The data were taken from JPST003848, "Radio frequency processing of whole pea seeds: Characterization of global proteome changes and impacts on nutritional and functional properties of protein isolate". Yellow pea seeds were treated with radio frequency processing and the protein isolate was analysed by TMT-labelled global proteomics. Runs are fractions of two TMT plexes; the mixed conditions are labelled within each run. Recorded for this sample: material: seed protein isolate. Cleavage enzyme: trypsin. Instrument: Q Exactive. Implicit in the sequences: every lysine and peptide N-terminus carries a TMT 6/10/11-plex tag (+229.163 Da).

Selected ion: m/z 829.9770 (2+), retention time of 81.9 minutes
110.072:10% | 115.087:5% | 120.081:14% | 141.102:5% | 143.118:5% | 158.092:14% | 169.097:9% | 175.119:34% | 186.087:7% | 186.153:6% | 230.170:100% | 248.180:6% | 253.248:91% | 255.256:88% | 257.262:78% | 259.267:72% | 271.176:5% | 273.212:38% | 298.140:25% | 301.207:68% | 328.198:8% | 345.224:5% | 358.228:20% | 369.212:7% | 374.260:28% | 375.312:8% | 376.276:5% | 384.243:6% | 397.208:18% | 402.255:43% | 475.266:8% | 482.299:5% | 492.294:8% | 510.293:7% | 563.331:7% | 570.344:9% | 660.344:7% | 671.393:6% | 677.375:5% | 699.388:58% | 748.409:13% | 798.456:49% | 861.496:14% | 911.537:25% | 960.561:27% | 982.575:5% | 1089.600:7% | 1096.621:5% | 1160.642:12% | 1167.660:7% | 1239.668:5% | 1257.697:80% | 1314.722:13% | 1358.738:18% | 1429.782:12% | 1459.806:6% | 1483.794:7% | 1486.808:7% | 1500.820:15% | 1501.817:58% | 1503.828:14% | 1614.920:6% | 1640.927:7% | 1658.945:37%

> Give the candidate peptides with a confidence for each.
ATPAEVLANAFGLR
Est. probability: 99%

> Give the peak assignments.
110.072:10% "unassigned" | 115.087:5% "unassigned" | 120.081:14% "imm F" | 141.102:5% "internal PA-CO" | 143.118:5% "unassigned" | 158.092:14% "y1-NH3" | 169.097:9% "internal PA" | 175.119:34% "y1" | 186.087:7% "internal AN" | 186.153:6% "unassigned" | 230.170:100% "tag ion" | 248.180:6% "unassigned" | 253.248:91% "unassigned" | 255.256:88% "unassigned" | 257.262:78% "unassigned" | 259.267:72% "unassigned" | 271.176:5% "y2-NH3" | 273.212:38% "a1" | 298.140:25% "internal PAE" | 301.207:68% "b1" | 328.198:8% "y3-NH3" | 345.224:5% "y3" | 358.228:20% "unassigned" | 369.212:7% "unassigned" | 374.260:28% "a2" | 375.312:8% "unassigned" | 376.276:5% "unassigned" | 384.243:6% "b2-H2O" | 397.208:18% "internal PAEV" | 402.255:43% "b2" | 475.266:8% "y4-NH3" | 482.299:5% "unassigned" | 492.294:8% "y4" | 510.293:7% "internal PAEVL" | 563.331:7% "y5" | 570.344:9% "b4" | 660.344:7% "y6-NH3" | 671.393:6% "a5" | 677.375:5% "y6" | 699.388:58% "b5" | 748.409:13% "y7" | 798.456:49% "b6" | 861.496:14% "y8" | 911.537:25% "b7" | 960.561:27% "y9" | 982.575:5% "b8" | 1089.600:7% "y10" | 1096.621:5% "b9" | 1160.642:12% "y11" | 1167.660:7% "b10" | 1239.668:5% "unassigned" | 1257.697:80% "y12" | 1314.722:13% "b11" | 1358.738:18% "y13" | 1429.782:12% "unassigned" | 1459.806:6% "unassigned" | 1483.794:7% "unassigned" | 1486.808:7% "unassigned" | 1500.820:15% "unassigned" | 1501.817:58% "unassigned" | 1503.828:14% "unassigned" | 1614.920:6% "unassigned" | 1640.927:7% "unassigned" | 1658.945:37% "parent"

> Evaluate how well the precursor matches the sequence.
Theoretical m/z 829.9750; mass error +2.4 ppm.

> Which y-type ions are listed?
y1, y3, y4, y5, y6, y7, y8, y9, y10, y11, y12 and y13.

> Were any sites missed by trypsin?
No missed cleavages.